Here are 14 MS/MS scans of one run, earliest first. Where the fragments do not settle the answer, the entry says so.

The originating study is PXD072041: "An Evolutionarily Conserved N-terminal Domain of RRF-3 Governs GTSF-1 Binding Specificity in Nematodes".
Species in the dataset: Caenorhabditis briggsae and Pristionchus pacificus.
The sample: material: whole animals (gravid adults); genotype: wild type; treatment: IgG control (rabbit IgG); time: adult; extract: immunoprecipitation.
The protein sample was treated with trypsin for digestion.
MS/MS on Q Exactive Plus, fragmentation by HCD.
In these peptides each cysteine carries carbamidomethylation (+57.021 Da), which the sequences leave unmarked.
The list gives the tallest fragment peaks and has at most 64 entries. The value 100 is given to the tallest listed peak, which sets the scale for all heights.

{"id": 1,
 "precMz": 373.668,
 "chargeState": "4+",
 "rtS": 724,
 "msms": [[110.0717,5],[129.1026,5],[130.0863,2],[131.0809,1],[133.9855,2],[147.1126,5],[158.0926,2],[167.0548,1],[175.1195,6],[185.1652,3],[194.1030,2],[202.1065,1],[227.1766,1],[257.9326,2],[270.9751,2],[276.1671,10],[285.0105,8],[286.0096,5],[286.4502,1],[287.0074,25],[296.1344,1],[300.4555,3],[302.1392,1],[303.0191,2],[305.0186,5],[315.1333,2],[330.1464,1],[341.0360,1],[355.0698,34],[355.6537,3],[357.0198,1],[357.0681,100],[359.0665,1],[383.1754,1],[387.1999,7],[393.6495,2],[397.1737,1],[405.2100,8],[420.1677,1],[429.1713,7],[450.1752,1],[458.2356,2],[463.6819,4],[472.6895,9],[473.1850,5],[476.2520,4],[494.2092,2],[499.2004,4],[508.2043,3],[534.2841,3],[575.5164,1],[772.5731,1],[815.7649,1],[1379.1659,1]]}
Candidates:
#1 SAHYNHM[+15.9949]SAAETR with an M+1 precursor (99%)
Assigned peaks: y1 = 175.1195, y2 = 276.1671, y3 = 405.2100, y4 = 476.2520, b3 = 296.1344, b6 2+ = 355.6537, b7 2+ = 429.1713, b7 3+ = 286.4502, b8 2+ = 472.6895, b9 2+ = 508.2043, y1-NH3 = 158.0926, y3-H2O = 387.1999, y3-H2O 2+ = 194.1030, y4-H2O = 458.2356, b7-H2O 2+ = 420.1677, b8-H2O 2+ = 463.6819, b9-H2O 2+ = 499.2004, a2 = 131.0809, immonium H = 110.0717

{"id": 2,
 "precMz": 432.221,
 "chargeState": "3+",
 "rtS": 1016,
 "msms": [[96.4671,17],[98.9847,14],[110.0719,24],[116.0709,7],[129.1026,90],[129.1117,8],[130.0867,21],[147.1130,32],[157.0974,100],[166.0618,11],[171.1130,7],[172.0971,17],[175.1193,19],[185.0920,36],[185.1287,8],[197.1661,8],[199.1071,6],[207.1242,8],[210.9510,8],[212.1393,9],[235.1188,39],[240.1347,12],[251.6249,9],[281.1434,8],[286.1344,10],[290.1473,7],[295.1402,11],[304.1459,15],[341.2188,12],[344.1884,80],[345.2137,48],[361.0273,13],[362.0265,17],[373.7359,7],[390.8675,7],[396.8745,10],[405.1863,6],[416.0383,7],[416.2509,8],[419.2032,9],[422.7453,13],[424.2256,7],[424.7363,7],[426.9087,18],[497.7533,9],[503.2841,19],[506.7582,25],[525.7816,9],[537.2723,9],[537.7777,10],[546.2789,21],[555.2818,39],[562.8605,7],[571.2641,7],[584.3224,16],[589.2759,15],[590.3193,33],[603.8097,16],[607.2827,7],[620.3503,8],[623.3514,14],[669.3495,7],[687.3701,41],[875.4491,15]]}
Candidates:
#1 SPPHSTPSSAPTK with an M+1 precursor (99%)
Assigned peaks: y1 = 147.1130, y3 = 345.2137, y4 = 416.2509, y5 = 503.2841, y6 = 590.3193, y7 = 687.3701, y7 2+ = 344.1884, y9 = 875.4491, y10 2+ = 506.7582, y11 2+ = 555.2818, y12 2+ = 603.8097, b2 = 185.0920, b4 = 419.2032, b6 = 607.2827, b6 2+ = 304.1459, y1-H2O = 129.1026, y1-NH3 = 130.0867, y2-NH3 2+ = 116.0709, y7-H2O = 669.3495, y10-H2O 2+ = 497.7533, y11-H2O 2+ = 546.2789, b6-H2O = 589.2759, b6-H2O 2+ = 295.1402, a2 = 157.0974, TP-CO internal = 171.1130, TP internal = 199.1071, PH-CO internal = 207.1242, PH internal = 235.1188, immonium H = 110.0719

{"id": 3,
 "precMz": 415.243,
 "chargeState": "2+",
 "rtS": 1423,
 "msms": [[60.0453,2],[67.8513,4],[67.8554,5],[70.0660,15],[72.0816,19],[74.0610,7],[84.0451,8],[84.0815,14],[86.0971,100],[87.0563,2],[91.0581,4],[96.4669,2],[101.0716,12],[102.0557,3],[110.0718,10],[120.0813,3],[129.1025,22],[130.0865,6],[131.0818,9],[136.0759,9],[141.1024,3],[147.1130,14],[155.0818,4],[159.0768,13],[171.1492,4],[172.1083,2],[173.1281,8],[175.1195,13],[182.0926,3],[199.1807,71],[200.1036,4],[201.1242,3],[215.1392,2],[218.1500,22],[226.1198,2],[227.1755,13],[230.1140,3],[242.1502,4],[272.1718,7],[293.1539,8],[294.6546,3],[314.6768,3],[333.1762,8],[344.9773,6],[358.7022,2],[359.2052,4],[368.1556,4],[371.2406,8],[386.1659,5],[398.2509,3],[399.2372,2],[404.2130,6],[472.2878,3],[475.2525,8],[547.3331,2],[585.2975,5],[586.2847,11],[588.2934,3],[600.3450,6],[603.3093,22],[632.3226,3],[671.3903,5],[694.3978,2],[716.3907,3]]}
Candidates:
#1 LIQAAN[+0.9840]AK (99%)
Assigned peaks: y1 = 147.1130, y2 = 218.1500, y3 = 333.1762, y4 = 404.2130, y5 = 475.2525, y6 = 603.3093, y7 = 716.3907, y7 2+ = 358.7022, b2 = 227.1755, y1-H2O = 129.1025, y1-NH3 = 130.0865, y2-NH3 = 201.1242, y6-NH3 = 586.2847, a2 = 199.1807, QA-CO internal = 172.1083, QA internal = 200.1036, IQ internal = 242.1502, QAAN[+0.9840] internal = 386.1659, immonium Q-NH3 = 84.0451, immonium K-NH3 = 84.0815, immonium L/I = 86.0971, immonium Q = 101.0716

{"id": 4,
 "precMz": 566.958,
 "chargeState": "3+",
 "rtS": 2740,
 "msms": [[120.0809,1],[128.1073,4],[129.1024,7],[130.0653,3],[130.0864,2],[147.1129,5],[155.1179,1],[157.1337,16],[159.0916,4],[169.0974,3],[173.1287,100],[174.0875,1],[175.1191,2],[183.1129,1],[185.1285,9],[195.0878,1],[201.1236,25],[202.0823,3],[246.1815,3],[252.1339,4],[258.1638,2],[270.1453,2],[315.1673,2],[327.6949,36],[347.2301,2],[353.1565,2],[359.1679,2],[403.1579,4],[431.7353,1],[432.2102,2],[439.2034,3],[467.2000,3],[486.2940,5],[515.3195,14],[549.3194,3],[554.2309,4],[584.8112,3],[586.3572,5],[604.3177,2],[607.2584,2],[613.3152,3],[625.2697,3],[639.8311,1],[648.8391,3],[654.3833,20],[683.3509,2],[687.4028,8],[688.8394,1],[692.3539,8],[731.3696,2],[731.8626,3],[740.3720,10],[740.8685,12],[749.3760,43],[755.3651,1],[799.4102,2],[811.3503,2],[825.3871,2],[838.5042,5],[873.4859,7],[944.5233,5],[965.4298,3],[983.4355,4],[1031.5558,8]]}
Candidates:
#1 TVNSAGHSAWTAPATVK with an M+1 precursor (99%)
Assigned peaks: y1 = 147.1129, y2 = 246.1815, y3 = 347.2301, y5 = 515.3195, y5 2+ = 258.1638, y6 = 586.3572, y7 = 687.4028, y8 = 873.4859, y9 = 944.5233, y10 = 1031.5558, y11 2+ = 584.8112, y12 2+ = 613.3152, y13 2+ = 648.8391, y14 2+ = 692.3539, y15 2+ = 749.3760, b2 = 201.1236, b3 = 315.1673, b9 = 825.3871, y1-H2O = 129.1024, y1-NH3 = 130.0864, y12-H2O 2+ = 604.3177, y13-H2O 2+ = 639.8311, y14-H2O 2+ = 683.3509, y15-H2O 2+ = 740.3720, y15-NH3 2+ = 740.8685, b2-H2O = 183.1129, a2 = 173.1287, AP internal = 169.0974, NS-CO internal = 174.0875, GH internal = 195.0878, NS internal = 202.0823, TAP-H2O internal = 252.1339, TAP internal = 270.1453, SAGH internal = 353.1565, immonium W = 159.0916

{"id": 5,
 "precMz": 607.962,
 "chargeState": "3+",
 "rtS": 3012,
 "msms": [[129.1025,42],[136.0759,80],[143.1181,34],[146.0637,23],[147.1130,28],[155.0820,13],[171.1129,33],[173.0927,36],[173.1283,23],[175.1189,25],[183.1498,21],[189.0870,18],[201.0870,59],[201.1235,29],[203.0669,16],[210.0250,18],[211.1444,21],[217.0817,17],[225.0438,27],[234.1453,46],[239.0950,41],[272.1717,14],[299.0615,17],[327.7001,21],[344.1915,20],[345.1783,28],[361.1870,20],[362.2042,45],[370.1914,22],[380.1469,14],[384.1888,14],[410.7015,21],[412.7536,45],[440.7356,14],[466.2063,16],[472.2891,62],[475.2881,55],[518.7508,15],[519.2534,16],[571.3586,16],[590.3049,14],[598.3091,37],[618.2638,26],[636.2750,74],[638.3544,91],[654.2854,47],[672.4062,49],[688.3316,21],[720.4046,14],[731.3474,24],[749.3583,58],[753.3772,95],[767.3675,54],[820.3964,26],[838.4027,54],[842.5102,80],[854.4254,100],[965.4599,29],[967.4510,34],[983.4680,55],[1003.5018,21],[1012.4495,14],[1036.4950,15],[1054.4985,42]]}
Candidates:
#1 EAQHSTIAETDYLQSK with an M+1 precursor (99%)
Assigned peaks: y1 = 147.1130, y2 = 234.1453, y3 = 362.2042, y4 = 475.2881, y5 = 638.3544, y6 = 753.3772, y7 = 854.4254, y8 = 983.4680, y9 = 1054.4985, b2 = 201.0870, b4 = 466.2063, b6 = 654.2854, b7 = 767.3675, b7 2+ = 384.1888, b8 = 838.4027, b9 = 967.4510, y1-H2O = 129.1025, y3-H2O = 344.1915, y3-NH3 = 345.1783, y8-H2O = 965.4599, y9-H2O = 1036.4950, y9-H2O 2+ = 518.7508, b6-H2O = 636.2750, b7-H2O = 749.3583, b8-H2O = 820.3964, b8-H2O 2+ = 410.7015, a2 = 173.0927, ST internal = 189.0870, TD internal = 217.0817, TDY internal = 380.1469, immonium Y = 136.0759, y9-H2O 2+ isotope = 519.2534

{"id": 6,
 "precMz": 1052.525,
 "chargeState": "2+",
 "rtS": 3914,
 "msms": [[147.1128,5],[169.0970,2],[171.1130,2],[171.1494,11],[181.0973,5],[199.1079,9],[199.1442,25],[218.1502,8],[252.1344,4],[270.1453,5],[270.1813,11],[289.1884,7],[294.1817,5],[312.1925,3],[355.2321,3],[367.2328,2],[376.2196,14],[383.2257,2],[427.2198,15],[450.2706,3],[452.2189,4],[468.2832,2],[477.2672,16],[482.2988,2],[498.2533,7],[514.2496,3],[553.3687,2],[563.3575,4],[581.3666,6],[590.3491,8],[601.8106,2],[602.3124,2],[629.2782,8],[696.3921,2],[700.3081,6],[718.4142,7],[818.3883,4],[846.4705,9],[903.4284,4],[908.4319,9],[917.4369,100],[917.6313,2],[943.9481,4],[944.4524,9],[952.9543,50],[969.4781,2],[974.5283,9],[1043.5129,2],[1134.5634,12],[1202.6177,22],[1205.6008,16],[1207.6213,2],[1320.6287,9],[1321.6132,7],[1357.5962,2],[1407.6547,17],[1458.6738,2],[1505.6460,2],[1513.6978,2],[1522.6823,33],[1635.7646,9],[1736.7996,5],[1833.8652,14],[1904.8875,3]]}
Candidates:
#1 VVAPTIDSDACQQQLTSAAK with an M+1 precursor (99%)
Assigned peaks: y1 = 147.1128, y2 = 218.1502, y3 = 289.1884, y4 = 376.2196, y5 = 477.2672, y6 = 590.3491, y7 = 718.4142, y8 = 846.4705, y9 = 974.5283, y10 = 1134.5634, y11 = 1205.6008, y12 = 1320.6287, y13 = 1407.6547, y14 = 1522.6823, y15 = 1635.7646, y15 2+ = 818.3883, y16 = 1736.7996, y17 = 1833.8652, y17 2+ = 917.4369, y18 = 1904.8875, y18 2+ = 952.9543, b2 = 199.1442, b3 = 270.1813, b4 = 367.2328, b5 = 468.2832, b6 = 581.3666, b7 = 696.3921, b14 = 1513.6978, y14-NH3 = 1505.6460, y17-H2O 2+ = 908.4319, y18-H2O 2+ = 943.9481, b5-H2O = 450.2706, b6-H2O = 563.3575, a2 = 171.1494, a6 = 553.3687, precursor-NH3 2+ = 1043.5129, AP internal = 169.0970, VA internal = 171.1130, PT-H2O internal = 181.0973, PT internal = 199.1079, APT-H2O internal = 252.1344, APT internal = 270.1453, PTI-H2O internal = 294.1817, PTI internal = 312.1925, PTID internal = 427.2198, PTIDS internal = 514.2496, PTIDSD internal = 629.2782, y18-H2O 2+ isotope = 944.4524

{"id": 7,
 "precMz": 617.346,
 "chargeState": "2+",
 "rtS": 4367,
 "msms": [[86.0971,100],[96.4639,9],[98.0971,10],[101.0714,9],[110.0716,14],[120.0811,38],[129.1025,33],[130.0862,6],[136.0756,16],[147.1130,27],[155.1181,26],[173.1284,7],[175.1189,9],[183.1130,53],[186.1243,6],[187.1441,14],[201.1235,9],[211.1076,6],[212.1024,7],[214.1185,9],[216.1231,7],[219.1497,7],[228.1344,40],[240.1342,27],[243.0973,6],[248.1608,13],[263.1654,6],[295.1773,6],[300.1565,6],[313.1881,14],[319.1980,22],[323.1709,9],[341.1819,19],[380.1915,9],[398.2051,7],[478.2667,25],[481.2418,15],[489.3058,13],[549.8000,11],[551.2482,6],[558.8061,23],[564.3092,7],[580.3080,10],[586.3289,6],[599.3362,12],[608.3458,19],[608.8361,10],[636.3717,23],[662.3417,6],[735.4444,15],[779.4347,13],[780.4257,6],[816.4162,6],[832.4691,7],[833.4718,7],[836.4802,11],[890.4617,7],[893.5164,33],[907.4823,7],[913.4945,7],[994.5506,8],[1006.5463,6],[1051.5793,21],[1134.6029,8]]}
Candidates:
#1 [+26.0157]-VGGTGTVFAVATK (85%)
Assigned peaks: y1 = 147.1130, y2 = 248.1608, y3 = 319.1980, y5 = 489.3058, y6 = 636.3717, y7 = 735.4444, y8 = 836.4802, y9 = 893.5164, y10 = 994.5506, y11 = 1051.5793, b2 = 183.1130, b3 = 240.1342, b4 = 341.1819, b5 = 398.2051, y1-H2O = 129.1025, y1-NH3 = 130.0862, b4-H2O = 323.1709, b5-H2O = 380.1915, b6-H2O = 481.2418, b7-H2O = 580.3080, a1 = 98.0971, a2 = 155.1181, a4 = 313.1881, precursor-H2O 2+ = 608.3458, precursor-NH3 2+ = 608.8361, TV-CO internal = 173.1284, TV internal = 201.1235, immonium F = 120.0811

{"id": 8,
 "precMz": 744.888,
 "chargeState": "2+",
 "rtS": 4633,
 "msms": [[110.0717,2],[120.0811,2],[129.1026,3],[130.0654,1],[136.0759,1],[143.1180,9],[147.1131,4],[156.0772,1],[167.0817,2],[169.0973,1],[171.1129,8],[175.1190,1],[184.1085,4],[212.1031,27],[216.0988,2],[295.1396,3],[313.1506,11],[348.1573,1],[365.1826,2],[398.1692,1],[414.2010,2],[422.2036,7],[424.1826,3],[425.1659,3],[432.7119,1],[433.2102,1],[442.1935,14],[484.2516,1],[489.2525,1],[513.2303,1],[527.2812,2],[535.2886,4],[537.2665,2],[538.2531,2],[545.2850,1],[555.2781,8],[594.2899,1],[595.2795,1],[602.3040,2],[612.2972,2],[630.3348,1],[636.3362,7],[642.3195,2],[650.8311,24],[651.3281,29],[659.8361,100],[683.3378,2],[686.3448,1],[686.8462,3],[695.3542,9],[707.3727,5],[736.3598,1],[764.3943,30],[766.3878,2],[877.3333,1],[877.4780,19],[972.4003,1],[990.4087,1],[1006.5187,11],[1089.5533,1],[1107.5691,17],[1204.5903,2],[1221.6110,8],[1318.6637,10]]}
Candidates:
#1 VAPNTEIGATLGW[+31.9898]K (90%)
Assigned peaks: y1 = 147.1131, y2 = 365.1826, y3 = 422.2036, y4 = 535.2886, y5 = 636.3362, y6 = 707.3727, y7 = 764.3943, y8 = 877.4780, y9 = 1006.5187, y10 = 1107.5691, y11 = 1221.6110, y12 = 1318.6637, y12 2+ = 659.8361, y13 2+ = 695.3542, b2 = 171.1129, b6 = 612.2972, y1-H2O = 129.1026, y2-NH3 = 348.1573, y10-H2O = 1089.5533, y10-H2O 2+ = 545.2850, y11-NH3 = 1204.5903, y11-H2O 2+ = 602.3040, y12-H2O 2+ = 650.8311, y12-NH3 2+ = 651.3281, y13-H2O 2+ = 686.3448, y13-NH3 2+ = 686.8462, b6-H2O = 594.2899, a2 = 143.1180, AP internal = 169.0973, PN-CO internal = 184.1085, PN internal = 212.1031, NT internal = 216.0988, PNT-H2O internal = 295.1396, PNT internal = 313.1506, PNTE internal = 442.1935, PNTEI internal = 555.2781

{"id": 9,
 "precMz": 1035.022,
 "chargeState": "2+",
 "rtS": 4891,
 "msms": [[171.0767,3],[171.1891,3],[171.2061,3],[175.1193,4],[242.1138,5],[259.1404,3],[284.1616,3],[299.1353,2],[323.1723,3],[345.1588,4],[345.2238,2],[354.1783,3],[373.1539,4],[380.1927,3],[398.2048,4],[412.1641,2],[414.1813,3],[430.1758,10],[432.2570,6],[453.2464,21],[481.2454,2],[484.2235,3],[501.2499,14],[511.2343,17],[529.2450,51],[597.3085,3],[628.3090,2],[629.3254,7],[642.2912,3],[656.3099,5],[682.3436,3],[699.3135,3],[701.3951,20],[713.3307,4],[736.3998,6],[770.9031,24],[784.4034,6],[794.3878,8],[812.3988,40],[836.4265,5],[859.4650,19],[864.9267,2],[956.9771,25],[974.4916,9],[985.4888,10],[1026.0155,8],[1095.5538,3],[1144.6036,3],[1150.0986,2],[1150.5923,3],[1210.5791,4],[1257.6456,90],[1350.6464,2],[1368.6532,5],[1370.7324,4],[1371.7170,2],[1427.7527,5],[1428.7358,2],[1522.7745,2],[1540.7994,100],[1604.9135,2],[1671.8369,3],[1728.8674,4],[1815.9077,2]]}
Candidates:
#1 VGPSGMP[+15.9949]GLP[+15.9949]GLDGTP[+15.9949]GVSGLR (75%)
Assigned peaks: y1 = 175.1193, y3 = 345.2238, y4 = 432.2570, y7 = 701.3951, y9 = 859.4650, y10 = 974.4916, y12 = 1144.6036, y13 = 1257.6456, y13 2+ = 629.3254, y14 = 1370.7324, y15 = 1427.7527, y16 = 1540.7994, y16 2+ = 770.9031, y17 = 1671.8369, y17 2+ = 836.4265, y18 = 1728.8674, y18 2+ = 864.9267, y19 = 1815.9077, y20 2+ = 956.9771, y21 2+ = 985.4888, b5 = 398.2048, b6 = 529.2450, b7 = 642.2912, b8 = 699.3135, b9 = 812.3988, b12 = 1095.5538, b13 = 1210.5791, b15 = 1368.6532, b4-H2O = 323.1723, b5-H2O = 380.1927, b6-H2O = 511.2343, b9-H2O = 794.3878, b15-H2O = 1350.6464, a6 = 501.2499, a9 = 784.4034, precursor-H2O 2+ = 1026.0155, P[+15.9949]G internal = 171.0767, GPS internal = 242.1138, P[+15.9949]GL internal = 284.1616, GPSG internal = 299.1353, PSGM internal = 373.1539

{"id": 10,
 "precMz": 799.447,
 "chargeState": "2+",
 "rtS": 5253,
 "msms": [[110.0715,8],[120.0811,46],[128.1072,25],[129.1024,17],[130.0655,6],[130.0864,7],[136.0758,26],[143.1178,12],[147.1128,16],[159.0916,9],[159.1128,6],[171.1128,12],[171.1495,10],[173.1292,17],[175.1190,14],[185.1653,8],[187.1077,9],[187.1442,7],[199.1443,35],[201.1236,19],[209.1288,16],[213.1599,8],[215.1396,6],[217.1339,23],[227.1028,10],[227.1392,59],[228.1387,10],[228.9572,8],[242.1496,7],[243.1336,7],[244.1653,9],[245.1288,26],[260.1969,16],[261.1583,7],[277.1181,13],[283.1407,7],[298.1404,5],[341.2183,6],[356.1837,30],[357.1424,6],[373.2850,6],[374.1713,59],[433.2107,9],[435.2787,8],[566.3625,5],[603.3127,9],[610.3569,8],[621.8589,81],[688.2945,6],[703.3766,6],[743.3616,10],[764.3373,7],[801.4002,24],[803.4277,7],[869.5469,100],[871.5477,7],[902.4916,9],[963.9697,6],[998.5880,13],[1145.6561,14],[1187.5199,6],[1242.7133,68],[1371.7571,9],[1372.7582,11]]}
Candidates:
#1 [+42.0106]-LAEPFEPGQTLILK (80%)
Assigned peaks: y1 = 147.1128, y2 = 260.1969, y3 = 373.2850, y8 = 869.5469, y8 2+ = 435.2787, y9 = 998.5880, y10 = 1145.6561, y11 = 1242.7133, y11 2+ = 621.8589, y12 = 1371.7571, b2 = 227.1392, b3 = 356.1837, y1-H2O = 129.1024, y1-NH3 = 130.0864, b2-H2O = 209.1288, a1 = 128.1072, a2 = 199.1443, TL-CO internal = 187.1442, TL internal = 215.1396, PF-CO internal = 217.1339, EP internal = 227.1028, PF internal = 245.1288, FE internal = 277.1181, PGQ internal = 283.1407, AEP internal = 298.1404, EPF internal = 374.1713, PGQTLI internal = 610.3569, immonium F = 120.0811, y12 isotope = 1372.7582

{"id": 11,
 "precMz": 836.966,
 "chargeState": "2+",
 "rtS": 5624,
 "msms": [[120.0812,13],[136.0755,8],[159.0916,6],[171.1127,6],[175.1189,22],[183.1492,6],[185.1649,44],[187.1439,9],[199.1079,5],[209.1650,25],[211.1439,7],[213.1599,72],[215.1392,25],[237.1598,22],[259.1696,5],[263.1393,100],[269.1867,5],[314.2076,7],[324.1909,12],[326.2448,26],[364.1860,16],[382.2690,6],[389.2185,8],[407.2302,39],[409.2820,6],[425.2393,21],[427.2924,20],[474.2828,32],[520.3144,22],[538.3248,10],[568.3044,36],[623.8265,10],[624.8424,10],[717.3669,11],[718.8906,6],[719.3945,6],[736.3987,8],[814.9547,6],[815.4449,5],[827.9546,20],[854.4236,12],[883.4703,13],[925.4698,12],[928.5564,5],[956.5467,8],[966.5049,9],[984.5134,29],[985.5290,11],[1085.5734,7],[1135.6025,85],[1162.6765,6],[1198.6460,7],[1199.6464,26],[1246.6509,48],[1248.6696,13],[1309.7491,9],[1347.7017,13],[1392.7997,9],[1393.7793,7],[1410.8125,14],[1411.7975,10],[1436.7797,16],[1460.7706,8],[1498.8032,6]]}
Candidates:
#1 LVLTPLSSTHLFTPF (70%)
Assigned peaks: y2 = 263.1393, y3 = 364.1860, y11 = 1246.6509, y11 2+ = 623.8265, y12 = 1347.7017, y13 = 1460.7706, b2 = 213.1599, b3 = 326.2448, b4 = 427.2924, b11 = 1162.6765, b12 = 1309.7491, b13 = 1410.8125, b4-H2O = 409.2820, b13-H2O = 1392.7997, a2 = 185.1649, precursor-H2O 2+ = 827.9546, VLT internal = 314.2076, immonium F = 120.0812

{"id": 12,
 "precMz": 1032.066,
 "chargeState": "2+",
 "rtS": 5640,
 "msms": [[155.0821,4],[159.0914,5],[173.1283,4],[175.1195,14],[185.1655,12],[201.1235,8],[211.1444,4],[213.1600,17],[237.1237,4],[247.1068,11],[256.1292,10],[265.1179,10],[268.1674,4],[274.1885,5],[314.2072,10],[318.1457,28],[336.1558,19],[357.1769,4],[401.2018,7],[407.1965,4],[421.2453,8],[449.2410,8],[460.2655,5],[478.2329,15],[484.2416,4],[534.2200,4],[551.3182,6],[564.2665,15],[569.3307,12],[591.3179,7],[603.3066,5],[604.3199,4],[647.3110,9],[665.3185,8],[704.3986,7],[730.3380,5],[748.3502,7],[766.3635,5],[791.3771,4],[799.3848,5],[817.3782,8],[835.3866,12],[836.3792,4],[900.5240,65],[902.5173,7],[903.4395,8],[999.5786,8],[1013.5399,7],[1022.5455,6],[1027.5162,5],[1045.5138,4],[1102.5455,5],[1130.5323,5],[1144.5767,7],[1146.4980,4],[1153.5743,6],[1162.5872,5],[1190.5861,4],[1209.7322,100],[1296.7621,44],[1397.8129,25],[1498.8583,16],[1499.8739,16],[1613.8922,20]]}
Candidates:
#1 YTALDTTSPLVPVLIAEMK with an M+1 precursor (99%)
Assigned peaks: y3 = 407.1965, y4 = 478.2329, y5 = 591.3179, y6 = 704.3986, y8 = 900.5240, y11 = 1209.7322, y12 = 1296.7621, y13 = 1397.8129, y14 = 1498.8583, y15 = 1613.8922, b2 = 265.1179, b3 = 336.1558, b4 = 449.2410, b5 = 564.2665, b6 = 665.3185, b7 = 766.3635, b2-H2O = 247.1068, b3-H2O = 318.1457, b6-H2O = 647.3110, b7-H2O = 748.3502, b8-H2O = 835.3866, b10-H2O = 1045.5138, a2 = 237.1237, a4 = 421.2453, precursor-H2O 2+ = 1022.5455, LV-CO internal = 185.1655, PL internal = 211.1444, LV internal = 213.1600, TALD internal = 401.2018, y14 isotope = 1499.8739

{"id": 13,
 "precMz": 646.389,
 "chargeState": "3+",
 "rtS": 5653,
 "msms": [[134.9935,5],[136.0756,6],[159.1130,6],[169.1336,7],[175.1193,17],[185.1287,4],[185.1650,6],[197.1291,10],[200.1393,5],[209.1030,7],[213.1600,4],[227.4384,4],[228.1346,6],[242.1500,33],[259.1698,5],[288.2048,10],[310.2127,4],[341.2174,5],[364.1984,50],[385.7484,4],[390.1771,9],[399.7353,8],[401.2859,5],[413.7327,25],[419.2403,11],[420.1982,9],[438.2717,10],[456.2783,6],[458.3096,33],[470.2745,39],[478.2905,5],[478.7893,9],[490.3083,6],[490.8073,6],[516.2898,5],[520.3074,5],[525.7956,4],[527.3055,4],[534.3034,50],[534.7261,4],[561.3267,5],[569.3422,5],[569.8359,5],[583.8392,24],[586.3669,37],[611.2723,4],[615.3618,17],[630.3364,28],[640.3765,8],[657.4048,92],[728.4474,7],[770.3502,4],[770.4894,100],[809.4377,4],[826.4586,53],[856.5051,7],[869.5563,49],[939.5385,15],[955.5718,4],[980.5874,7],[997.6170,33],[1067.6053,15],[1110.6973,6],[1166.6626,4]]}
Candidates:
#1 NPHAPLPVLQVLAQGLLR with an M+1 precursor (99%)
Assigned peaks: y1 = 175.1193, y2 = 288.2048, y3 = 401.2859, y4 = 458.3096, y5 = 586.3669, y6 = 657.4048, y7 = 770.4894, y7 2+ = 385.7484, y8 = 869.5563, y9 = 997.6170, y10 = 1110.6973, b4 = 420.1982, b6 = 630.3364, b7 2+ = 364.1984, b8 = 826.4586, b8 2+ = 413.7327, b9 = 939.5385, b9 2+ = 470.2745, b10 = 1067.6053, b10 2+ = 534.3034, b11 = 1166.6626, b11 2+ = 583.8392, b12 2+ = 640.3765, y5-NH3 = 569.3422, y9-NH3 = 980.5874, b8-NH3 = 809.4377, b10-NH3 2+ = 525.7956, PV-CO internal = 169.1336, LA internal = 185.1287, VL-CO internal = 185.1650, PV internal = 197.1291, QV-CO internal = 200.1393, HA internal = 209.1030, VL internal = 213.1600, QV internal = 228.1346, LQ internal = 242.1500, LPV internal = 310.2127, VLQ internal = 341.2174, HAPL internal = 419.2403, PVLQ internal = 438.2717, PHAPL internal = 516.2898

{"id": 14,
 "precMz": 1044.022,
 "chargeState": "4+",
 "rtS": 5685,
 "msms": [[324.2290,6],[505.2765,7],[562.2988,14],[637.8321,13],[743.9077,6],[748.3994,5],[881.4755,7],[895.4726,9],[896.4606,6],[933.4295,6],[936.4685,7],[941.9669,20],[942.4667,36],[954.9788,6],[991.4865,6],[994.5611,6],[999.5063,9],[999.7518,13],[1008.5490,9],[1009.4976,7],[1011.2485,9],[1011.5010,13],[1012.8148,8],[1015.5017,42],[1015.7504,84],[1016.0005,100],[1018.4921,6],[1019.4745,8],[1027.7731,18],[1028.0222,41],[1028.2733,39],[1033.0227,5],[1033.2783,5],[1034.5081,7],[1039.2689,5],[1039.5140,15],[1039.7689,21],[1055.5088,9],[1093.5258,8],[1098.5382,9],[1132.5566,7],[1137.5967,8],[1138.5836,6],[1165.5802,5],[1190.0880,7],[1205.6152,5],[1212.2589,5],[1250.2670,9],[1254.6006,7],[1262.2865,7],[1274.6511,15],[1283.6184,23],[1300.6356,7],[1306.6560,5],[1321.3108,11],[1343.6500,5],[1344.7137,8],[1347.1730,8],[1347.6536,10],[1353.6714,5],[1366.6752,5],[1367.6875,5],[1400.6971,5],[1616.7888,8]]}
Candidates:
#1 IPITNNDIIENELGKEDLICM[+15.9949]EDLVHEIFSVGPNFK with an M+1 precursor (98%)
Assigned peaks: y4 = 505.2765, y5 = 562.2988, y7 = 748.3994, y8 = 895.4726, y9 = 1008.5490, y10 = 1137.5967, y11 = 1274.6511, y11 2+ = 637.8321, y13 2+ = 743.9077, y17 2+ = 1019.4745, y19 2+ = 1132.5566, y20 2+ = 1190.0880, y21 2+ = 1254.6006, y23 2+ = 1347.1730, y33 3+ = 1283.6184, y34 3+ = 1321.3108, y35 3+ = 1353.6714, y35 4+ = 1015.5017, b3 = 324.2290, b8 = 881.4755, b9 = 994.5611, b12 = 1366.6752, b17 2+ = 954.9788, b23 2+ = 1343.6500, b27 3+ = 1055.5088, precursor-CH4SO 4+ = 1027.7731, precursor-H2O 4+ = 1039.2689, precursor-NH3 4+ = 1039.5140, y35 4+ isotope = 1015.7504, y35 4+ 2nd isotope = 1016.0005, precursor-CH4SO 4+ isotope = 1028.0222, precursor-CH4SO 4+ 2nd isotope = 1028.2733, precursor-NH3 4+ isotope = 1039.7689, b12 isotope = 1367.6875